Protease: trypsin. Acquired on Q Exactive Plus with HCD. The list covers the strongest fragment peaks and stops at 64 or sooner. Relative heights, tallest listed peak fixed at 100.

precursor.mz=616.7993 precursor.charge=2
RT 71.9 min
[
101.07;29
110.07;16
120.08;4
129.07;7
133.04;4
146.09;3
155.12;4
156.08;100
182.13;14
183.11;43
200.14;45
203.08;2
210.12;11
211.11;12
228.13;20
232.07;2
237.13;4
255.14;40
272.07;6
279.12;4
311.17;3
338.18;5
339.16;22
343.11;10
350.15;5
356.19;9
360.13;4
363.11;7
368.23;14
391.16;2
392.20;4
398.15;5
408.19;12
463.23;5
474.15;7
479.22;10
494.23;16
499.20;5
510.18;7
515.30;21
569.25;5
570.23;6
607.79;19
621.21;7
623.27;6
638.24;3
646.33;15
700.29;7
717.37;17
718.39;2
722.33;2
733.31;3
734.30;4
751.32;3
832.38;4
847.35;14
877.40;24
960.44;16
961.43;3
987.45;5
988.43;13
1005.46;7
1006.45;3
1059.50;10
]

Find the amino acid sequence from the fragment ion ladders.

With a charge of 2+, the precursor at m/z 616.7993 amounts to 1231.584 Da as a neutral molecule.

y ladder as read from the C-terminus, with water plus a proton (19.018) as the base:
y1 156.08: +137.06 = H
y2 255.14: +99.06 = V
y3 368.23: +113.09 = L/I
y4 515.30: +147.07 = F
y5 646.33: +131.03 = M
y6 717.37: +71.04 = A
y7 877.40: +160.03 = C(+57.02)
y8 1005.46: +128.06 = Q
From the last y ion to the intact peptide (MH+): 227.13 = possibly A + R, or L/I + N, or Q + V

The b series goes from the N-terminus, and its starting value is a proton (1.007):
b2 228.13: +227.12 = possibly A + R, or L/I + N, or Q + V
b3 356.19: +128.06 = Q

The steps fix [227.12]QC(+57.02)AMFLVH, where a mass stands for residues that they leave open. Leu and Ile weigh the same, so both are written L.

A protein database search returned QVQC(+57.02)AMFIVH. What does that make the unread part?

QV weighs 227.127, for the gap of 227.12.
Whole peptide: calculated 1231.584 Da, measured 1231.584.

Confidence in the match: 99%
What each peak is:
a1 101.07
immonium H 110.07
immonium F 120.08
immonium C(cam) 133.04
y1 156.08
a2 200.14
internal-AM 203.08
b2-H2O 210.12
b2-NH3 211.11
b2 228.13
internal-C(+57.02)A 232.07
y2-H2O 237.13
y2 255.14
internal-MF 279.12
b3-H2O 338.18
b3-NH3 339.16
internal-AMF 350.15
b3 356.19
internal-QC(+57.02)A 360.13
internal-C(+57.02)AM 363.11
y3 368.23
internal-MFI 392.20
internal-AMFI 463.23
b4-NH3 499.20
internal-C(+57.02)AMF 510.18
y4 515.30
b5-H2O 569.25
b5-NH3 570.23
p-H2O^2 607.79
y5 646.33
b6-H2O 700.29
y6 717.37
b7-H2O 847.35
y7 877.40
b8-H2O 960.44
b8-NH3 961.43
y8-NH3 988.43
y8 1005.46
b9-H2O 1059.50